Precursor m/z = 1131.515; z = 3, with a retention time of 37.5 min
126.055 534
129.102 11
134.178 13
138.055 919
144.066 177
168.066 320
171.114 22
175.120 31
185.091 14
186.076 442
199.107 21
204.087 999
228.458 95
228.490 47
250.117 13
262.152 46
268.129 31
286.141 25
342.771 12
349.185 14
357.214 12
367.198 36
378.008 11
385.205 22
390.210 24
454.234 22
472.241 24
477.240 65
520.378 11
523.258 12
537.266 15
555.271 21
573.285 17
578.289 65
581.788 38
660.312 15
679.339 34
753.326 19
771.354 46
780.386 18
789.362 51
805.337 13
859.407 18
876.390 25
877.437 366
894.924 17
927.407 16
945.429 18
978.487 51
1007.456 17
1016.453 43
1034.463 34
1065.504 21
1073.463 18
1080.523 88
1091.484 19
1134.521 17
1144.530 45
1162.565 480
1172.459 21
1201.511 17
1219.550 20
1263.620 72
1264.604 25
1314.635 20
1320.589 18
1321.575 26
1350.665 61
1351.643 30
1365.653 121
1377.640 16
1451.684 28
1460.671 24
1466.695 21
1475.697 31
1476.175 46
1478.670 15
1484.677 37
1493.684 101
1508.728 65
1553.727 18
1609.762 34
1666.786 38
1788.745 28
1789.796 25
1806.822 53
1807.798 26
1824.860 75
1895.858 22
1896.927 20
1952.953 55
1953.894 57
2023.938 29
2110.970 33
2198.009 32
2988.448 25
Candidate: TPSVSTSESSAGAGTGTGTSTPSTPTTTSQSR with O-linked sugar of composition HexNAc2 (+406.159 Da); the site is not settled, probability 0.90
Annotated peaks:
ox HexNAc 204.087
ox HexNAc fragment 138.055
y11 1162.565
ox HexNAc-H2O 186.076
y8 877.437
ox HexNAc-2H2O 168.066
ox HexNAc fragment 144.066
Y0^2 1493.684
y19 1824.860
y12 1263.620
y4 477.240
y5 578.289
y15 1508.728
y13 1350.665
y21 1952.953
b21-H2O 1806.822
y9 978.487
b8 789.362
b8-H2O 771.354
y2 262.152
b13-H2O 1144.530
b11-H2O 1016.453
y17 1666.786
y11^2 581.788
b4-H2O 367.198
y6 679.339
y16 1609.762
b11 1034.463
y23 2110.970
y24 2198.009
y1 175.120
b3-H2O 268.129
y22 2023.938
y14 1451.684
y19-NH3 1807.798
b9 876.390
b3 286.141
b17-H2O 1460.671
b5 472.241
y3 390.210
b5-H2O 454.234
y20 1895.858
a2 171.114
b4 385.205
b2 199.107
y10 1065.504
b6-H2O 555.271
b14 1219.550
b12 1091.484
b15 1320.589
b10-H2O 945.429
y7 780.386
b12-H2O 1073.463
b14-H2O 1201.511
b6 573.285
b16 1377.640
b7 660.312
b17 1478.670
internal-PS 185.091
a4 357.214

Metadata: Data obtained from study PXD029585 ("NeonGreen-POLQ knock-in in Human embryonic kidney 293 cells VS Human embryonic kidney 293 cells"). Origin (species): Homo sapiens. Sample conditions: strain: HEK-293T; material: nuclear extract; extract: mNeonGreen-Trap immunoprecipitation. Proteolytic enzyme: trypsin. Measured on Orbitrap Exploris 480 (HCD).